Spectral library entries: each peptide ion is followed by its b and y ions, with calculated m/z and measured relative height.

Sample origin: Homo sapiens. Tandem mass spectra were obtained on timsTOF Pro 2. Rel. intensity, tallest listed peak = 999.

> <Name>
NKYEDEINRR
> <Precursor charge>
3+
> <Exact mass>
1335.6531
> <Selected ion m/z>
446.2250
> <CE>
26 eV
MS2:
  279.677 [93] y4^2+
  344.198 [377] y5^2+
  390.164 [49] b6^2+
  401.712 [377] y6^2+
  406.208 [213] b3
  445.263 [93] y3
  466.233 [293] y7^2+
  547.765 [999] y8^2+
  558.347 [173] y4
  611.812 [226] y9^2+

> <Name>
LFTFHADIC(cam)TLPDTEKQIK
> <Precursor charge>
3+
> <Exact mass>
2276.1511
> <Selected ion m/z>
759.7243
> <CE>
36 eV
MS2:
  261.160 [184] b2
  362.207 [368] b3
  373.724 [280] y6^2+
  388.255 [256] y3
  431.237 [488] y7^2+
  473.245 [112] b8^2+
  479.764 [951] y8^2+
  516.350 [176] y4
  536.306 [416] y9^2+
  553.260 [272] b9^2+
  603.784 [104] b10^2+
  645.393 [80] y5
  646.335 [296] b5
  666.845 [527] y11^2+
  717.372 [224] b6
  723.387 [456] y12^2+
  746.441 [440] y6
  816.890 [88] b14^2+
  832.399 [80] b7
  861.468 [80] y7
  884.949 [200] y15^2+
  945.459 [328] b16^2+
  945.483 [639] b8
  958.483 [168] y16^2+
  958.520 [999] y8
  1009.007 [184] y17^2+
  1009.488 [120] b17^2+
  1071.604 [184] y9
  1105.514 [240] b9
  1206.561 [352] b10
  1319.645 [384] b11
  1332.683 [80] y11
  1445.767 [80] y12
  1560.794 [80] y13

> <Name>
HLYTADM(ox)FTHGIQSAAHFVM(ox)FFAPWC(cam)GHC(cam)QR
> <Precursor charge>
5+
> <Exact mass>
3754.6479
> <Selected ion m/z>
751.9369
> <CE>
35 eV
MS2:
  251.150 [325] b2
  300.637 [248] y4^2+
  329.148 [503] y5^2+
  409.163 [294] y6^2+
  414.214 [310] b3
  463.208 [170] y3
  502.203 [999] y7^2+
  515.261 [155] b4
  550.729 [85] y8^2+
  586.298 [77] b5
  600.267 [85] y4
  657.289 [550] y5
  701.325 [279] b6
  702.324 [403] b12^2+
  817.319 [294] y6
  845.388 [85] b15^2+
  880.907 [194] b16^2+
  1003.398 [85] y7
  1072.505 [441] b19^2+
  1262.067 [217] y21^2+

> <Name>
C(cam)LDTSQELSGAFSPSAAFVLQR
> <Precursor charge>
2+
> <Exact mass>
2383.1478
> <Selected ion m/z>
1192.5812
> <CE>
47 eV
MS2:
  416.262 [919] y3
  490.197 [602] b4
  515.330 [159] y4
  577.229 [380] b5
  662.398 [412] y5
  705.287 [174] b6
  733.436 [190] y6
  804.473 [159] y7
  834.330 [333] b7
  891.505 [380] y8
  947.414 [159] b8
  988.557 [666] y9
  1034.446 [999] b9
  1075.589 [555] y10
  1091.467 [159] b10
  1162.505 [317] b11
  1222.658 [190] y11
  1293.695 [507] y12
  1309.573 [539] b12
  1396.605 [619] b13
  1437.749 [444] y14
  1550.833 [190] y15

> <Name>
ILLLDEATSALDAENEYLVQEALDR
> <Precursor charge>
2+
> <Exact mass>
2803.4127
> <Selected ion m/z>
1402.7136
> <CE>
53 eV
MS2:
  403.230 [393] y3
  568.370 [685] b5
  603.310 [505] y5
  697.413 [247] b6
  731.368 [618] y6
  768.450 [270] b7
  830.437 [427] y7
  943.521 [427] y8
  1027.567 [404] b10
  1106.584 [112] y9
  1140.651 [123] b11
  1235.627 [999] y10
  1255.678 [449] b12
  1349.670 [404] y11
  1455.758 [135] b14
  1478.712 [561] y12
  1549.749 [404] y13
  1569.801 [112] b15
  1664.776 [359] y14
  1698.843 [258] b16

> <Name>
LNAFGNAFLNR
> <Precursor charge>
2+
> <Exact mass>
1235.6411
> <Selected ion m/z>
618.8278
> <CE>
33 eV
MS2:
  228.134 [607] b2
  299.171 [291] b3
  402.246 [316] y3
  549.314 [607] y4
  620.352 [557] y5
  734.394 [506] y6
  791.416 [999] y7
  938.484 [632] y8
  1009.521 [885] y9
  1123.564 [266] y10

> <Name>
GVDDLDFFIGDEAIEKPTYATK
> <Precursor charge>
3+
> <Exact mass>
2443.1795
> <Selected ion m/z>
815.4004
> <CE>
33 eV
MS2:
  248.160 [242] y2
  272.124 [343] b3
  387.151 [460] b4
  482.261 [468] y4
  500.235 [445] b5
  525.795 [164] y9^2+
  561.314 [180] y10^2+
  583.309 [78] y5
  615.262 [297] b6
  625.835 [382] y11^2+
  680.361 [187] y6
  683.348 [421] y12^2+
  711.859 [819] y13^2+
  762.330 [546] b7
  768.401 [328] y14^2+
  808.456 [226] y7
  841.935 [203] y15^2+
  915.470 [312] y16^2+
  972.983 [999] y17^2+
  1022.483 [468] b9
  1029.525 [531] y18^2+
  1087.039 [234] y19^2+
  1121.620 [203] y10
  1144.552 [460] y20^2+
  1323.574 [86] b12
  1422.711 [336] y13

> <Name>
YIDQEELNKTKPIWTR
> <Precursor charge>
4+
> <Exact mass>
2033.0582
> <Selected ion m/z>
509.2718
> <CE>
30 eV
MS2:
  276.167 [693] y2
  336.695 [443] y5^2+
  462.246 [749] y3
  515.314 [295] y8^2+
  572.335 [806] y9^2+
  575.330 [988] y4
  628.877 [704] y10^2+
  672.383 [999] y5
  693.399 [114] y11^2+
  757.920 [114] y12^2+
  800.478 [352] y6
  879.957 [114] b14^2+
  901.525 [488] y7
  1029.620 [125] y8
  1143.663 [114] y9

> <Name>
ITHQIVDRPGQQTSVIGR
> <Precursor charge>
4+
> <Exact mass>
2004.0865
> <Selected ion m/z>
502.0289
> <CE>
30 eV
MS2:
  345.224 [714] y3
  352.198 [581] b3
  444.293 [336] y4
  480.257 [122] b4
  482.272 [265] b8^2+
  531.325 [999] y5
  559.309 [744] b10^2+
  632.373 [500] y6
  657.350 [255] y12^2+
  687.368 [449] b12^2+
  781.408 [418] b14^2+
  827.455 [560] y15^2+
  888.490 [500] y8

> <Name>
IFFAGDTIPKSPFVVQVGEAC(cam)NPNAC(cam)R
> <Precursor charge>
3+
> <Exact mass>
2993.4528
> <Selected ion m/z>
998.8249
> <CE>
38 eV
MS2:
  335.150 [519] y2
  406.187 [490] y3
  408.228 [100] b3
  479.265 [100] b4
  574.732 [200] y10^2+
  617.282 [999] y5
  624.266 [519] y11^2+
  651.314 [300] b6
  688.296 [280] y12^2+
  731.325 [250] y6
  752.361 [470] b7
  760.911 [100] b14^2+
  810.445 [450] b15^2+
  865.445 [220] b8
  874.475 [420] b16^2+
  891.356 [509] y7
  924.009 [440] b17^2+
  952.519 [100] b18^2+
  962.393 [330] y8
  1016.988 [450] y18^2+
  1017.041 [110] b19^2+
  1052.559 [220] b20^2+
  1065.515 [679] y19^2+
  1091.436 [370] y9
  1148.457 [669] y10
  1172.580 [320] y21^2+
  1247.526 [250] y11
  1258.605 [559] y23^2+
  1295.144 [110] b24^2+
  1367.657 [390] y25^2+
  1375.584 [110] y12
  1520.815 [270] b14

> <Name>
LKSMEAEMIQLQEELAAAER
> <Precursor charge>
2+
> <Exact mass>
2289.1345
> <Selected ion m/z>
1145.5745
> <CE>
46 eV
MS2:
  375.199 [607] y3
  446.236 [455] y4
  517.273 [152] y5
  589.301 [658] b5
  789.381 [139] b7
  888.442 [999] y8
  920.422 [911] b8
  1016.501 [126] y9
  1129.585 [126] y10
  1274.648 [126] b11
  1370.727 [417] y12
  1501.768 [126] y13

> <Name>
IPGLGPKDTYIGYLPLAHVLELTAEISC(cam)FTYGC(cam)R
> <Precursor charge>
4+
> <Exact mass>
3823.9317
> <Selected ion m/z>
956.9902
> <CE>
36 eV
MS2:
  381.250 [678] b4
  392.171 [178] y3
  482.194 [535] y7^2+
  525.710 [999] y8^2+
  582.252 [500] y9^2+
  656.282 [196] y5
  688.366 [410] b13^2+
  778.446 [999] b8
  803.350 [803] y6
  963.381 [553] y7
  1003.559 [196] b19^2+
  1042.557 [428] b10
  1050.413 [178] y8
  1163.497 [196] y9
  1181.164 [749] b22^2+
  1231.688 [839] b23^2+
  1292.540 [892] y10
  1331.728 [678] b25^2+

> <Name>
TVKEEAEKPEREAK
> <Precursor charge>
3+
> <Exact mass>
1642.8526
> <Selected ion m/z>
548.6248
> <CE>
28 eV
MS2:
  252.150 [133] y4^2+
  365.198 [241] y6^2+
  429.246 [225] y7^2+
  458.261 [416] b4
  493.767 [400] y8^2+
  529.285 [591] y9^2+
  587.304 [83] b5
  593.807 [208] y10^2+
  632.336 [258] y5
  649.341 [816] b11^2+
  658.328 [999] y11^2+
  658.341 [558] b6
  713.862 [358] b12^2+
  722.376 [500] y12^2+
  729.389 [333] y6
  771.910 [108] y13^2+
  857.484 [83] y7
  1057.564 [225] y9
  1186.606 [92] y10
  1315.649 [125] y11

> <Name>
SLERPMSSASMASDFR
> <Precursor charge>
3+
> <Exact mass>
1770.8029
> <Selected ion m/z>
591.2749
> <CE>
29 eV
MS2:
  322.187 [830] y2
  437.214 [415] y3
  444.716 [453] b8^2+
  480.234 [584] b9^2+
  486.267 [161] b4
  523.750 [92] b10^2+
  524.246 [707] y4
  595.283 [999] y5
  714.360 [377] b6
  721.829 [85] y13^2+
  726.324 [577] y6
  786.351 [184] y14^2+
  801.392 [200] b7
  813.356 [292] y7
  888.424 [230] b8
  959.461 [400] b9
  1046.494 [92] b10
  1177.534 [315] b11